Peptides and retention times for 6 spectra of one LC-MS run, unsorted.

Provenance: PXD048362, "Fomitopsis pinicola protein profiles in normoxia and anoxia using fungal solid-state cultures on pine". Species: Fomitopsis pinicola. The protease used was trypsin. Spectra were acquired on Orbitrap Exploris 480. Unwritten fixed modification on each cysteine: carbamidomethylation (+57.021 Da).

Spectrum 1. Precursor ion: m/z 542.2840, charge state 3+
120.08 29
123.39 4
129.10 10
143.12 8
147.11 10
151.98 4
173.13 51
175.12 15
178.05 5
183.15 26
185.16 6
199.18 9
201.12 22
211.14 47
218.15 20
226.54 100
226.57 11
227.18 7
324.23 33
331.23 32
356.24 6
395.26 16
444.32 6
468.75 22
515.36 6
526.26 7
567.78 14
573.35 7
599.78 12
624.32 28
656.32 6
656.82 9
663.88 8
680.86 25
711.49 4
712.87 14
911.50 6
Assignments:
* 175.12 = y1+ +R
* 573.35 = y4+ +EIR
* 468.75 = y7++ +TFD
* 526.26 = y8++ +D
* 599.78 = y9++ +M(+15.99)
* 656.32 = y10++ +L
* 712.87 = y11++ +L
* 201.12 = b2+ +SL
* 567.78 = y9-CH4SO++
* 624.32 = y10-CH4SO++
* 680.86 = y11-CH4SO++
* 173.13 = a2+
* 120.08 = imm. F
Rank 1: SLLLM(+15.99)DTFDEIRR - secure, 99%
tR = 69.9 min

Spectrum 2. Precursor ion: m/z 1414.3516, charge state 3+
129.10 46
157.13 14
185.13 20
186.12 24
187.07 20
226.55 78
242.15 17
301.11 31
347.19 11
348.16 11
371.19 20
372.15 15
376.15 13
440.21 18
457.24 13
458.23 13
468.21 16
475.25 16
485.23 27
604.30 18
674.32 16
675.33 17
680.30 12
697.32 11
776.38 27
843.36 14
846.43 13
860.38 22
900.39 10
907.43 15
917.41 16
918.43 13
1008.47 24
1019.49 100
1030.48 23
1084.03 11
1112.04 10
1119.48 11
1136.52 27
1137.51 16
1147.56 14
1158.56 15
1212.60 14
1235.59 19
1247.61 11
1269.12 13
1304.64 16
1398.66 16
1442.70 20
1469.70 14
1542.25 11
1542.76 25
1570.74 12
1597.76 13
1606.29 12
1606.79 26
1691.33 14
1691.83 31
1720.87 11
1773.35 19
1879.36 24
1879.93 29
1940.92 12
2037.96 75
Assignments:
* 347.19 = y3+ +AEK
* 475.25 = y4+ +Q
* 604.30 = y5+ +E
* 675.33 = y6+ +A
* 776.38 = y7+ +T
* 907.43 = y8+ +M
* 1008.47 = y9+ +T
* 1136.52 = y10+ +Q
* 1235.59 = y11+ +V
* 1398.66 = y12+ +Y
* 1469.70 = y13+ +A
* 1570.74 = y14+ +T
* 1940.92 = y17+ +PSW
* 2037.96 = y18+ +P
* 1019.49 = y18++
* 1112.04 = y20++ +GK
* 1147.56 = y21++ +A
* 1542.25 = y28++
* 1606.29 = y29++ +Q
* 1691.33 = y31++ +GI
* 185.13 = b2+ +LA
* 242.15 = b3+ +G
* 371.19 = b4+ +E
* 485.23 = b5+ +N
* 697.32 = b7+ +PD
* 860.38 = b8+ +Y
* 917.41 = b9+ +G
* 1030.48 = b10+ +I
* 1158.56 = b11+ +Q
* 129.10 = y1-H2O+
* 457.24 = y4-H2O+
* 458.23 = y4-NH3+
* 1119.48 = y10-NH3+
* 1597.76 = y29-NH3++
* 468.21 = b5-NH3+
* 680.30 = b7-NH3+
* 843.36 = b8-NH3+
* 900.39 = b9-NH3+
* 157.13 = a2+
* 186.12 = internal-GK
* 187.07 = internal-GE
* 301.11 = internal-GEN
* 348.16 = internal-FEA
* 372.15 = internal-AGEN
* 376.15 = internal-PDY
* 1542.76 = y28++ isotope
* 1606.79 = y29++ isotope
* 1691.83 = y31++ isotope
Rank 1: LAGENPDYGIQSLFEAIEAGKPPSWTAYVQTMTAEQAEK - secure, 99%
tR = 98.6 min

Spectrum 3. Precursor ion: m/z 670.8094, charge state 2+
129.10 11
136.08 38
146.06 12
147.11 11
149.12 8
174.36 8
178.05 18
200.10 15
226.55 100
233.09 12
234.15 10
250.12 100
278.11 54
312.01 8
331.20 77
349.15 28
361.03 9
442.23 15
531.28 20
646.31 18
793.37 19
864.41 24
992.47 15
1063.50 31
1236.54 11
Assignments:
* 147.11 = y1+ +K
* 234.15 = y2+ +S
* 331.20 = y3+ +P
* 531.28 = y5+ +AE
* 646.31 = y6+ +D
* 793.37 = y7+ +F
* 864.41 = y8+ +A
* 992.47 = y9+ +Q
* 1063.50 = y10+ +A
* 278.11 = b2+ +NY
* 349.15 = b3+ +A
* 129.10 = y1-H2O+
* 442.23 = y4-H2O+
* 250.12 = a2+
* 200.10 = internal-AQ
* 136.08 = imm. Y
Rank 1: NYAQAFDAEPSK - secure, 99%
tR = 36.1 min

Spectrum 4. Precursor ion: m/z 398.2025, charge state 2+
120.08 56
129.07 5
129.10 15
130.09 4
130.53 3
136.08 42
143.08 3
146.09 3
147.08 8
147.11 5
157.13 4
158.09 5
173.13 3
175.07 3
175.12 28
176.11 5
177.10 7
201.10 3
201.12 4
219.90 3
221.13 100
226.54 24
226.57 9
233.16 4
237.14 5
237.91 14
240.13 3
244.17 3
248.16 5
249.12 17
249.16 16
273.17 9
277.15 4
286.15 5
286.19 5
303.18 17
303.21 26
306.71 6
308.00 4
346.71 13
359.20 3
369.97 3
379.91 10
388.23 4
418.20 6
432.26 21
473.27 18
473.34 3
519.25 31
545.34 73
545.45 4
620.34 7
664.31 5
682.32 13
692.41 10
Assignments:
* 175.12 = y1+ +R
* 303.18 = y3+ +AG
* 418.20 = y4+ +D
* 519.25 = y5+ +T
* 682.32 = y6+ +Y
* 277.15 = b2+ +LY
* 158.09 = y1-NH3+
* 286.15 = y3-NH3+
* 664.31 = y6-H2O+
* 249.16 = a2+
* 136.08 = imm. Y
Rank 1: LYTDAGR - secure, 98%
tR = 15.3 min

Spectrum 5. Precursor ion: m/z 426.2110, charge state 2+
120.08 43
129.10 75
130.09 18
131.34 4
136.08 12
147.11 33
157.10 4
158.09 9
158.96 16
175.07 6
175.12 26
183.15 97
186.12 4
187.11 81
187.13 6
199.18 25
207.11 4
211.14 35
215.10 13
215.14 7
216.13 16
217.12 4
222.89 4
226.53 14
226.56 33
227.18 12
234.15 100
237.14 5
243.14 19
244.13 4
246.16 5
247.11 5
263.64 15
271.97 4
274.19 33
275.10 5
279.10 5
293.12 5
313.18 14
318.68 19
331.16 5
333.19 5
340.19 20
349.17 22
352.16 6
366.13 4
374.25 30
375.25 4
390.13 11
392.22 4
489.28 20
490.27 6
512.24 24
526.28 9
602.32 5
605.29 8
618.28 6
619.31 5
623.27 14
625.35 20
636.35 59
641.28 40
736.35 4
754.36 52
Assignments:
* 147.11 = y1+ +K
* 234.15 = y2+ +S
* 349.17 = y3+ +D
* 512.24 = y4+ +Y
* 641.28 = y5+ +E
* 754.36 = y6+ +L
* 211.14 = b2+ +PL
* 340.19 = b3+ +E
* 618.28 = b5+ +YD
* 129.10 = y1-H2O+
* 130.09 = y1-NH3+
* 216.13 = y2-H2O+
* 217.12 = y2-NH3+
* 331.16 = y3-H2O+
* 623.27 = y5-H2O+
* 736.35 = y6-H2O+
* 183.15 = a2+
* 215.14 = internal-LE-CO
* 243.14 = internal-LE
* 275.10 = internal-EY-H2O
* 279.10 = internal-YD
* 293.12 = internal-EY
* 366.13 = internal-YDS
* 136.08 = imm. Y
Rank 1: PLEYDSK - secure, 99%
tR = 18.2 min

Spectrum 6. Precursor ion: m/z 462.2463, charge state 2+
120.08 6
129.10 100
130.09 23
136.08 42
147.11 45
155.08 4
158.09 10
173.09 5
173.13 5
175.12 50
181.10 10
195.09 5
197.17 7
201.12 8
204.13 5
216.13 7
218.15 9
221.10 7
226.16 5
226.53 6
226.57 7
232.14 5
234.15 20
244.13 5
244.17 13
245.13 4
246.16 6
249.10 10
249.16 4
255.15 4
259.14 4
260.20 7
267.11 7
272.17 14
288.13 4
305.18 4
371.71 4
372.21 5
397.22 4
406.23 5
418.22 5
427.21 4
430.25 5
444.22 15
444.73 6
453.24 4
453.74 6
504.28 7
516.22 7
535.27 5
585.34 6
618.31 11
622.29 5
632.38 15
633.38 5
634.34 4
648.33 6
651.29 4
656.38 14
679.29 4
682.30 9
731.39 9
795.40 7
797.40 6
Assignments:
* 147.11 = y1+ +K
* 234.15 = y2+ +S
* 305.18 = y3+ +A
* 406.23 = y4+ +T
* 535.27 = y5+ +E
* 682.30 = y6+ +M(+15.99)
* 795.40 = y7+ +I
* 129.10 = y1-H2O+
* 130.09 = y1-NH3+
* 216.13 = y2-H2O+
* 618.31 = y6-CH4SO+
* 731.39 = y7-CH4SO+
* 430.25 = p-CH4SO++
* 453.24 = p-H2O++
* 453.74 = p-NH3++
Rank 1: KIM(+15.99)ETASK - secure, 99%
tR = 12.2 min